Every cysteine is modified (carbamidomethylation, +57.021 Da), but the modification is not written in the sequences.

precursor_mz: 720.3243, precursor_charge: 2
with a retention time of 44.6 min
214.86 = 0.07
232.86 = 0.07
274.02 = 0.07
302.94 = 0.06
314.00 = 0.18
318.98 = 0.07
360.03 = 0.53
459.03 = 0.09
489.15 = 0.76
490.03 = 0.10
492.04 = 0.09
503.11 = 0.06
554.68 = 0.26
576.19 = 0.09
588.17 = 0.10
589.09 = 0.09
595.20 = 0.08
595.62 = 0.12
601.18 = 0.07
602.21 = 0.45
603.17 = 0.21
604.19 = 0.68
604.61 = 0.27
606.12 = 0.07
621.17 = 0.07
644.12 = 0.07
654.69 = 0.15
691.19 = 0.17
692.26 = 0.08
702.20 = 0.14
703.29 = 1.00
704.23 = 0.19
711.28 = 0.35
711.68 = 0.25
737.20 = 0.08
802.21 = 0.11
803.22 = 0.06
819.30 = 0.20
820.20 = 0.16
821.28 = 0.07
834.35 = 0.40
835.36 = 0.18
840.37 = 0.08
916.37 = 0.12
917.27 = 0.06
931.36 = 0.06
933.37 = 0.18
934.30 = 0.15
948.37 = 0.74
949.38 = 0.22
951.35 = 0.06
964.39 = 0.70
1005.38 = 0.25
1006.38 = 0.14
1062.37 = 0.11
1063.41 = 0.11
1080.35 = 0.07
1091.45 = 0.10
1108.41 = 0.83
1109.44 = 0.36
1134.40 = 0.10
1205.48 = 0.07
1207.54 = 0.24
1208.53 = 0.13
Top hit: MTVCNMTIEGGAR (prob. 99%)
Formula: C56H98N18O20S3 | Mass error: -1.8 ppm | Matched intensity: 69% | Observed mass: 1438.634 Da | Residues whose order the peaks leave open: G10-R13
Fragment ions: 703.29 y7, 1108.41 y10, 489.15 y5, 948.37 y9, 604.19 y11++, 360.03 y4, 602.21 y6, 834.35 y8, 1109.44 y10 iso1, 711.28 precursor-H2O++, 554.68 y10++, 1207.54 y11, 949.38 y9 iso1, 603.17 y6 iso1, 704.23 y7 iso1, 314.00 b3-H2O, 933.37 b8-H2O, 835.36 y8 iso1, 654.69 y12++, 1208.53 y11 iso1, 1063.41 b9-NH3, 1062.37 b9-H2O, 490.03 y5 iso1, 588.17 b5-H2O, 1091.45 y10-NH3, 492.04 b4, 595.20 y11-H2O++, 737.20 b6, 606.12 b5, 214.86 b2-H2O, 1080.35 b9, 951.35 b8, 931.36 y9-NH3

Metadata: Taxonomy: Rhizobium cf. leguminosarum. The sample: material: whole cell lysate; treatment: sulfoquinovose. The digesting enzyme was trypsin. Setup: LTQ Orbitrap Elite, CID. Fragments were measured at unit resolution, so match them within 0.5 m/z.